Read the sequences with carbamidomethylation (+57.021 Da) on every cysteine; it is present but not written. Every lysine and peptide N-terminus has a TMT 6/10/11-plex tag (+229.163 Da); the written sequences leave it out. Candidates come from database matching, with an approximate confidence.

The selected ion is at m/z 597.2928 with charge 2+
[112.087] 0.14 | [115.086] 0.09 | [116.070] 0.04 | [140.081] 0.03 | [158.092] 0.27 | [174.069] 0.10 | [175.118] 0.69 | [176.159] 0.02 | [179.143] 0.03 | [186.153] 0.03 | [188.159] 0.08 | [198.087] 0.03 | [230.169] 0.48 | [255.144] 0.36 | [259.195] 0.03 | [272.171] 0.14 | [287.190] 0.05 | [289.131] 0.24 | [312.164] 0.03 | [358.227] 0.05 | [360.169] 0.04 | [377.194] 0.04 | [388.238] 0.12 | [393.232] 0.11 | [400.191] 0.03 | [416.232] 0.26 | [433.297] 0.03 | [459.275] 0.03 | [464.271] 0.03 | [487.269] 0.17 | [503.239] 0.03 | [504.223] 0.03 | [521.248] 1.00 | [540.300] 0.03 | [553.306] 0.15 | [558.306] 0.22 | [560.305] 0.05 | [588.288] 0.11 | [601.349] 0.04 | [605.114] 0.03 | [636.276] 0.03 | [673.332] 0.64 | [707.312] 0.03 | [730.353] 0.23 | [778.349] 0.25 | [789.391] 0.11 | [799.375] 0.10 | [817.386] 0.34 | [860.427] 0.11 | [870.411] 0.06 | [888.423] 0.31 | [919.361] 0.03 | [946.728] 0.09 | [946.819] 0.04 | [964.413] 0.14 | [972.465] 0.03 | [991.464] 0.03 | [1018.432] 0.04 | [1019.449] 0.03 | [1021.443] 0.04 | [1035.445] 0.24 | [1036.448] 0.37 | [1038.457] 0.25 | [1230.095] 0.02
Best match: GEAADGSAMR
Reliability: 99%
PTMs: only the fixed ones
Formula: C44[13C]4H81N14[15N]O18S
Monoisotopic mass: 1192.5709 Da
Precursor mass error: +0.1 ppm
Share of listed intensity explained: 68%
Cleavages seen: 9 of 9
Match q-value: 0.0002
Source protein: PAS domain-containing protein (CHLRE_17g698903v5, A0A2K3CNT5)
Position in protein: 1150-1159
Organism: Chlamydomonas reinhardtii
Precursor neutral mass: 1192.571 Da
Order taken from the database: none
Fragment ions:
175.118 y1
377.194 y3
521.248 y5
636.276 y6
707.312 y7
778.349 y8
287.190 b1
416.232 b2
487.269 b3
558.306 b4
673.332 b5
730.353 b6
817.386 b7
888.423 b8
158.092 y1-NH3
289.131 y2-NH3
360.169 y3-NH3
503.239 y5-H2O
504.223 y5-NH3
540.300 b4-H2O
799.375 b7-H2O
870.411 b8-H2O
259.195 a1
388.238 a2
459.275 a3
789.391 a7
860.427 a8
588.288 precursor-H2O²⁺
112.087 imm. R-NH3
230.169 intact tag

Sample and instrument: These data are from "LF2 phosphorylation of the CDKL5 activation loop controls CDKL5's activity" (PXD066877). The sample comes from Chlamydomonas reinhardtii. Recorded for this sample: method: TMT 6-plex, Q Exactive Plus. For digestion, trypsin was used. The fragments were produced by HCD.